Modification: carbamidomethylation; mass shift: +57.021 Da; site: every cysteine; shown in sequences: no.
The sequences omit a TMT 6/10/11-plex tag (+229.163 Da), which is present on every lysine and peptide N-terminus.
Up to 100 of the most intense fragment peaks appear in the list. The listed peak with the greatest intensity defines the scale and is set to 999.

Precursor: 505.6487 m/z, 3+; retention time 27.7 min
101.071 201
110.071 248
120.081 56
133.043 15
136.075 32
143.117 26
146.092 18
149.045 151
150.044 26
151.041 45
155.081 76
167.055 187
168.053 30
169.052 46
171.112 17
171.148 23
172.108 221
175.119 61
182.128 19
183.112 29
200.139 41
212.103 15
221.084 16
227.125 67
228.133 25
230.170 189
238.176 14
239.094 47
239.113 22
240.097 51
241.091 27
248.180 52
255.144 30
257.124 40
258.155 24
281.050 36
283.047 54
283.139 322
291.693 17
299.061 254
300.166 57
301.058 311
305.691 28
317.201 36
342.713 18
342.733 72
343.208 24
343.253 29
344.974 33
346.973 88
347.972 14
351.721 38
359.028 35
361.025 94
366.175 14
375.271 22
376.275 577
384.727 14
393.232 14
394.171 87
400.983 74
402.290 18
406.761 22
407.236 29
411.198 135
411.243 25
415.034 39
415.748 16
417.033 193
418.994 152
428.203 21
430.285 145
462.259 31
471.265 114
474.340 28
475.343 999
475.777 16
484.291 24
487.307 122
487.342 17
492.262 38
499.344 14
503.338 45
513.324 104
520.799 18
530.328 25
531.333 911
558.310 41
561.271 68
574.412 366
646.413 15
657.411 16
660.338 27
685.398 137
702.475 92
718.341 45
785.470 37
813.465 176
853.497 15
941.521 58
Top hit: SLTPGQQVVK
Conf.: 99%
Mods: only the fixed ones | Calculated monoisotopic mass: 1513.9234 Da | Mass error: +0.6 ppm | Share of listed intensity explained: 52% | Backbone bonds with an ion: 7 of 9
Annotation: 101.071 Imm-Q | 155.081 internal PG | 200.139 internal QV-CO | 228.133 internal QV | 230.170 tag ion | 238.176 y2++ | 257.124 internal QQ | 283.139 internal PGQ | 317.201 b1+ | 376.275 y1+ | 402.290 a2+ | 411.198 internal PGQQ | 430.285 b2+ | 475.343 y2+ | 484.291 y7-NH3++ | 503.338 a3+ | 513.324 b3-H2O+ | 531.333 b3+ | 574.412 y3+ | 702.475 y4+ | 785.470 a6+ | 813.465 b6+ | 941.521 b7+

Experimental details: In terms of species, the sample is from Oceanidesulfovibrio marinus. Sample details: run type: fraction series; strain: CS1; material: cells. Digested with trypsin. Fragment spectra were generated by HCD and measured on Q Exactive Plus.